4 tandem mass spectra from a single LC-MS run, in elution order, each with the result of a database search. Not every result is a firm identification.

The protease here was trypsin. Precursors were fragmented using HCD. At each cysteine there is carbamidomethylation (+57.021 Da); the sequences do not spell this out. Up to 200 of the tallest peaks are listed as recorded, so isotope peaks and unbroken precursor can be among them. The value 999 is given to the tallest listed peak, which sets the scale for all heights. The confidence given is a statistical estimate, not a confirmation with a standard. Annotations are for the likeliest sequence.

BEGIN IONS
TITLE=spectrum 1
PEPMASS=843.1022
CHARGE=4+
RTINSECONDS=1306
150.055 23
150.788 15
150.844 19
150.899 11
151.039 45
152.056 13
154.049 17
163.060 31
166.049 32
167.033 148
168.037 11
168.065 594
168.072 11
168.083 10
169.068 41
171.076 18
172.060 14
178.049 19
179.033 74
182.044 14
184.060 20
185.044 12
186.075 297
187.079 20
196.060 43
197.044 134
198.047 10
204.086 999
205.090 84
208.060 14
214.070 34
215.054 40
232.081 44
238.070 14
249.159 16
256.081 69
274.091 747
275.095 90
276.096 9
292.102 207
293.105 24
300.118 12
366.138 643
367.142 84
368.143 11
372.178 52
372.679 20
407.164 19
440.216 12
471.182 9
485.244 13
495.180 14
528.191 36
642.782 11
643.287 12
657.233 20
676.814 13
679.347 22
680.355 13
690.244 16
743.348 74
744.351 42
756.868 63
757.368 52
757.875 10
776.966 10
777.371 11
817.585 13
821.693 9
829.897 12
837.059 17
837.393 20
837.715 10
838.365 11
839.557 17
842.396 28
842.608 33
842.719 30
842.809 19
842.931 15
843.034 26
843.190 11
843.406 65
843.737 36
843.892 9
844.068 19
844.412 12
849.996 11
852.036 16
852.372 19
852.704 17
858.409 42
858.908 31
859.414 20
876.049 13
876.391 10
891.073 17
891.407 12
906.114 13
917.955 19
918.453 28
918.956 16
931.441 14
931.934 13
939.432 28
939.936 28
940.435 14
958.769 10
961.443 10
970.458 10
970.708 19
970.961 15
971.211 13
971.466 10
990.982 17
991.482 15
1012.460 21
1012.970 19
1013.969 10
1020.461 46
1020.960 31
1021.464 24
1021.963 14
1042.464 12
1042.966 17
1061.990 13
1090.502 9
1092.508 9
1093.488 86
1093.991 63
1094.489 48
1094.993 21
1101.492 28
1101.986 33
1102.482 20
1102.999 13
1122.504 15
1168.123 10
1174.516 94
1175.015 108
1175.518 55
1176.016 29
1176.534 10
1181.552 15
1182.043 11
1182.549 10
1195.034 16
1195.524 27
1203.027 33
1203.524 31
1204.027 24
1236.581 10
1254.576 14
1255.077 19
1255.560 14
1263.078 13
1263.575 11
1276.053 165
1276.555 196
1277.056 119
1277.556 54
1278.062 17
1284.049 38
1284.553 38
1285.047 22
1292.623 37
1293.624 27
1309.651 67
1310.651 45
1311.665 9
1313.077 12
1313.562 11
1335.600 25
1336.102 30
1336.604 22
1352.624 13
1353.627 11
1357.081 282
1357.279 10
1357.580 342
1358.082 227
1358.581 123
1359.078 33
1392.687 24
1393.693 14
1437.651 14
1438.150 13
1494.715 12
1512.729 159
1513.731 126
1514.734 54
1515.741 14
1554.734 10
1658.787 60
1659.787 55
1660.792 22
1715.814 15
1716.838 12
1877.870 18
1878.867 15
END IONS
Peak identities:
485.244 y4
440.216 b3
249.159 a2
168.065 oxonium HexNAc-2H2O
186.075 oxonium HexNAc-H2O
204.086 oxonium HexNAc
274.091 oxonium NeuAc-H2O
292.102 oxonium NeuAc
366.138 oxonium HexHexNAc
528.191 oxonium Hex2HexNAc
657.233 oxonium HexHexNAcNeuAc
756.868 Y1^2+
829.897 Y1+Fuc^2+
858.409 Y2^2+
931.441 Y2+Fuc^2+
939.432 Y3^2+
1020.461 Y4^2+
1101.492 Y5^2+
1309.651 Y0
1512.729 Y1
1658.787 Y1+Fuc
1715.814 Y2
1877.870 Y3
169.068 oxonium HexNAc-2H2O isotope
187.079 oxonium HexNAc-H2O isotope
205.090 oxonium HexNAc isotope
275.095 oxonium NeuAc-H2O isotope
276.096 oxonium NeuAc-H2O 2nd isotope
293.105 oxonium NeuAc isotope
367.142 oxonium HexHexNAc isotope
368.143 oxonium HexHexNAc 2nd isotope
757.368 Y1^2+ isotope
757.875 Y1^2+ 2nd isotope
858.908 Y2^2+ isotope
859.414 Y2^2+ 2nd isotope
939.936 Y3^2+ isotope
940.435 Y3^2+ 2nd isotope
1020.960 Y4^2+ isotope
1021.464 Y4^2+ 2nd isotope
1021.963 Y4^2+ 3rd isotope
1101.986 Y5^2+ isotope
1102.482 Y5^2+ 2nd isotope
1310.651 Y0 isotope
1311.665 Y0 2nd isotope
1513.731 Y1 isotope
1514.734 Y1 2nd isotope
1515.741 Y1 3rd isotope
1659.787 Y1+Fuc isotope
1660.792 Y1+Fuc 2nd isotope
1878.867 Y3 isotope
Best match: YLYLASN[Glycan:HexNAc4Hex5Fuc1NeuAc1]HSNK [0.90]
Modifications: an N-glycan of composition HexNAc4Hex5Fuc1NeuAc1 on N7
Explained intensity: 51%
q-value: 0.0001

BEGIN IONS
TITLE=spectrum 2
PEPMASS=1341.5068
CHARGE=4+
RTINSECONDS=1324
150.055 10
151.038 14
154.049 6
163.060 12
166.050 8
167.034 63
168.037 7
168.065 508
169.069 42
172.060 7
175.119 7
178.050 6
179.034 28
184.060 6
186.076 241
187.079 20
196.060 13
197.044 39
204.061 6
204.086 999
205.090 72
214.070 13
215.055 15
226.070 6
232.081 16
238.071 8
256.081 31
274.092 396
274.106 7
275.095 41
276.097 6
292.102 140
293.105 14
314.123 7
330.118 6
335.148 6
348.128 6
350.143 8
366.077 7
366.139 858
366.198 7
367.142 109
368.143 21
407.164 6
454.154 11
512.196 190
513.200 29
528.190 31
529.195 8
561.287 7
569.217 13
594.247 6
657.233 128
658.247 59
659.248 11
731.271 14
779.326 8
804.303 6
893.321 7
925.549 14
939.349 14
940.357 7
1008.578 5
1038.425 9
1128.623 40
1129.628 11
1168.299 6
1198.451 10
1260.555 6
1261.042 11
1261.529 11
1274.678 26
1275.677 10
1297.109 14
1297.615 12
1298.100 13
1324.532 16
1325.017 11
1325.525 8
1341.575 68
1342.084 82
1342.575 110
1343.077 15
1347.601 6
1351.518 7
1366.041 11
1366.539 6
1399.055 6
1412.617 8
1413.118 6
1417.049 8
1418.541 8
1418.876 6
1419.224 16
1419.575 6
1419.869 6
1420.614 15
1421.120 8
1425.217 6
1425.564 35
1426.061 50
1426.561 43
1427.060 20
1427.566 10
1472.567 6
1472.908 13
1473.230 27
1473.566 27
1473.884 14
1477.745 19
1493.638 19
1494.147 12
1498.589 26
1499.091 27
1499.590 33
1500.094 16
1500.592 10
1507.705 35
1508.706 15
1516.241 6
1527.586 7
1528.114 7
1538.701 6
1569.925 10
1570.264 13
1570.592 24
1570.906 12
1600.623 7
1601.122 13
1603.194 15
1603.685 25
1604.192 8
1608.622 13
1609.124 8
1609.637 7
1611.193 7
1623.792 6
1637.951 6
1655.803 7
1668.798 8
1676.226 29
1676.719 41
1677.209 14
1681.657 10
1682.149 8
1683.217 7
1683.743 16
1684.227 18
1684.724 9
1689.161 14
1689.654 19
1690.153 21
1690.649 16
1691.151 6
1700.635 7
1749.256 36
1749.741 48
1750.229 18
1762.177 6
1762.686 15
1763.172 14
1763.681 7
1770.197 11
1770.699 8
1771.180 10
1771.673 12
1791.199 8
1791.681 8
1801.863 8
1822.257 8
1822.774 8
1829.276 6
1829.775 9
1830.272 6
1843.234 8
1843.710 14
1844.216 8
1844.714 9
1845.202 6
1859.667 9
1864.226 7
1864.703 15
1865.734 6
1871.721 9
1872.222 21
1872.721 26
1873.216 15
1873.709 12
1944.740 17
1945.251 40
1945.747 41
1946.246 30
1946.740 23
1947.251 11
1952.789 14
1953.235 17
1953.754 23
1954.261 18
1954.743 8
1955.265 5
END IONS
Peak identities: no ion series assigned
Best match: no reliable match

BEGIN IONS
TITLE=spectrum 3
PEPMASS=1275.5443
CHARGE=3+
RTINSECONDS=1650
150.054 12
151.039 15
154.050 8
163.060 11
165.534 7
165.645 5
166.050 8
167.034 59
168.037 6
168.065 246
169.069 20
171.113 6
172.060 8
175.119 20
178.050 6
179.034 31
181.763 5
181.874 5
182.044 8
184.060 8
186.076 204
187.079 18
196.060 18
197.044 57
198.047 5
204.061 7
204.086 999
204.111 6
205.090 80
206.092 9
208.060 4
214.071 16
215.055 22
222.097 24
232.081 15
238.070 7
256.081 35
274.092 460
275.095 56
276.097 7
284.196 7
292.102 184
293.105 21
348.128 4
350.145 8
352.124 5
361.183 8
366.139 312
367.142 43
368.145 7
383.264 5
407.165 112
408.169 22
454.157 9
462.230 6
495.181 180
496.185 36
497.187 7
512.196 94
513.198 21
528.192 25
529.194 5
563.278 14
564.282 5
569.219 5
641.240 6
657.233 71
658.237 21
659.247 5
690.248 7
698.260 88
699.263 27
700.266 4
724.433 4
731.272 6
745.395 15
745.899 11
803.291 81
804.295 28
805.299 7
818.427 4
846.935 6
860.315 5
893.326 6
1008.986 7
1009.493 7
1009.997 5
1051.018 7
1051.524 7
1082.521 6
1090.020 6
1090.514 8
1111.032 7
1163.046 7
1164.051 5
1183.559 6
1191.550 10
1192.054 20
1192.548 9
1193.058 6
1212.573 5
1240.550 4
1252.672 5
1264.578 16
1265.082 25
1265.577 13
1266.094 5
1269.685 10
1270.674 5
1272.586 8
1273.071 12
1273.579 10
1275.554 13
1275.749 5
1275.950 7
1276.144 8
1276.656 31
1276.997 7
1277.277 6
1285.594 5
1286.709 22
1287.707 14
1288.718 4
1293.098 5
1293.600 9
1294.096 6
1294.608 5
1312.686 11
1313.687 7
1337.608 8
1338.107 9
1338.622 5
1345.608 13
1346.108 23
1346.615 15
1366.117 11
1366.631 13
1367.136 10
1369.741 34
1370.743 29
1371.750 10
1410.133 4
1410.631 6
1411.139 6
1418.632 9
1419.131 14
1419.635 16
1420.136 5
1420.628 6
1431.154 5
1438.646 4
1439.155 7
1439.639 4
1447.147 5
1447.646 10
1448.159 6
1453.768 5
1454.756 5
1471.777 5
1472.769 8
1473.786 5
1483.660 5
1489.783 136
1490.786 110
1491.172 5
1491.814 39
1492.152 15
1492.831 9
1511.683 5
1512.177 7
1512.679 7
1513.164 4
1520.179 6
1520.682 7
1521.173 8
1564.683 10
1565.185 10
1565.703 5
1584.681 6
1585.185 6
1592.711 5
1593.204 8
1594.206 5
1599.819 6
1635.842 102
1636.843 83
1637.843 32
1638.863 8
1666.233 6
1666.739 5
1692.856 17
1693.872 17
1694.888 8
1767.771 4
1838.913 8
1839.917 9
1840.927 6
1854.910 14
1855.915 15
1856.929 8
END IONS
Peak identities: no ion series assigned
Best match: not identified

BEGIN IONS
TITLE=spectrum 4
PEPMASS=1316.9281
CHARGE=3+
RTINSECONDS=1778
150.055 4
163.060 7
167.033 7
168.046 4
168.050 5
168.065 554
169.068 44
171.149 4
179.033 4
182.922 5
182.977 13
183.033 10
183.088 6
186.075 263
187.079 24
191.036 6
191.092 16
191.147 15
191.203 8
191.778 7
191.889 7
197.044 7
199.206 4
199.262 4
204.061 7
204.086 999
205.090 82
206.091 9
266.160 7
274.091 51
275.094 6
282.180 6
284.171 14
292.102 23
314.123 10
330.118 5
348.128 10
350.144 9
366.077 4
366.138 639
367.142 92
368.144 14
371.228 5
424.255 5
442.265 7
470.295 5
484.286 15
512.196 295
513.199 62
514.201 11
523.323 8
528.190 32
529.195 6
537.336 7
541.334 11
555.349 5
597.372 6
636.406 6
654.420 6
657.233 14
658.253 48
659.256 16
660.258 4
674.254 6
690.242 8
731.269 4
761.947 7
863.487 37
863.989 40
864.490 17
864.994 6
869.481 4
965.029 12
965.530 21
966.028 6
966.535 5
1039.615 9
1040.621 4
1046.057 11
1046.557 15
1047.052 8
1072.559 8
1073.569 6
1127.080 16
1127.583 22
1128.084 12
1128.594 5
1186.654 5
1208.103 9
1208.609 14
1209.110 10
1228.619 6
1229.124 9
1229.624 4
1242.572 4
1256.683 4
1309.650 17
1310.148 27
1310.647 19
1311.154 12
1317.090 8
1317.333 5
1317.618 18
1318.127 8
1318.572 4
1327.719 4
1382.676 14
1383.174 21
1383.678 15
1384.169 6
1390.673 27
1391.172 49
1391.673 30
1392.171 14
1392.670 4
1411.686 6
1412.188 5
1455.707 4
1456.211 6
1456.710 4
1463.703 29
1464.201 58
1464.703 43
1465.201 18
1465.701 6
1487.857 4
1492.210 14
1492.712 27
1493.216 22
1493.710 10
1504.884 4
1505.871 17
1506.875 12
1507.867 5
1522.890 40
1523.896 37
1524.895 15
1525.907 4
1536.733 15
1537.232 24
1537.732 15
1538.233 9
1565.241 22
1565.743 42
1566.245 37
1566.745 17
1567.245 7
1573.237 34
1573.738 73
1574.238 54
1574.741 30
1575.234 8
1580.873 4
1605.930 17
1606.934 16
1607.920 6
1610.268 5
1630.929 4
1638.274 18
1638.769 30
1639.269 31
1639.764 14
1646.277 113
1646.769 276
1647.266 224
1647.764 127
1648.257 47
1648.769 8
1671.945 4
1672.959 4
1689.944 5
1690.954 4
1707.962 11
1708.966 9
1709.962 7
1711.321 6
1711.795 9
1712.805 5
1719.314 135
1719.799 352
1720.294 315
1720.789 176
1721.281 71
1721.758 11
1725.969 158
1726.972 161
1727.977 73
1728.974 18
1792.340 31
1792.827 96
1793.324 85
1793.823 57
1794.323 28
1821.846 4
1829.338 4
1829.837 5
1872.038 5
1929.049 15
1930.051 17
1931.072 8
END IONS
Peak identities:
284.171 y2
484.286 y4
541.334 b6
266.160 y2-H2O
965.530 y9-NH3
168.065 oxonium HexNAc-2H2O
186.075 oxonium HexNAc-H2O
204.086 oxonium HexNAc
274.091 oxonium NeuAc-H2O
292.102 oxonium NeuAc
366.138 oxonium HexHexNAc
512.196 oxonium HexHexNAcFuc
528.190 oxonium Hex2HexNAc
657.233 oxonium HexHexNAcNeuAc
863.487 Y1^2+
965.029 Y2^2+
1046.057 Y3^2+
1127.080 Y4^2+
1522.890 Y0
1725.969 Y1
1929.049 Y2
371.228 internal VTVA
169.068 oxonium HexNAc-2H2O isotope
187.079 oxonium HexNAc-H2O isotope
205.090 oxonium HexNAc isotope
206.091 oxonium HexNAc 2nd isotope
275.094 oxonium NeuAc-H2O isotope
367.142 oxonium HexHexNAc isotope
368.144 oxonium HexHexNAc 2nd isotope
513.199 oxonium HexHexNAcFuc isotope
514.201 oxonium HexHexNAcFuc 2nd isotope
529.195 oxonium Hex2HexNAc isotope
863.989 Y1^2+ isotope
864.490 Y1^2+ 2nd isotope
864.994 Y1^2+ 3rd isotope
966.535 y9-NH3 isotope
1046.557 Y3^2+ isotope
1047.052 Y3^2+ 2nd isotope
1127.583 Y4^2+ isotope
1128.084 Y4^2+ 2nd isotope
1128.594 Y4^2+ 3rd isotope
1523.896 Y0 isotope
1524.895 Y0 2nd isotope
1525.907 Y0 3rd isotope
1726.972 Y1 isotope
1727.977 Y1 2nd isotope
1728.974 Y1 3rd isotope
1930.051 Y2 isotope
Best match: VVTVAALGTN[Glycan:HexNAc5Hex6Fuc1NeuAc1]ISIHK with an M+1 precursor [0.90]
Modifications: an N-glycan of composition HexNAc5Hex6Fuc1NeuAc1 on N10
Explained intensity: 51%
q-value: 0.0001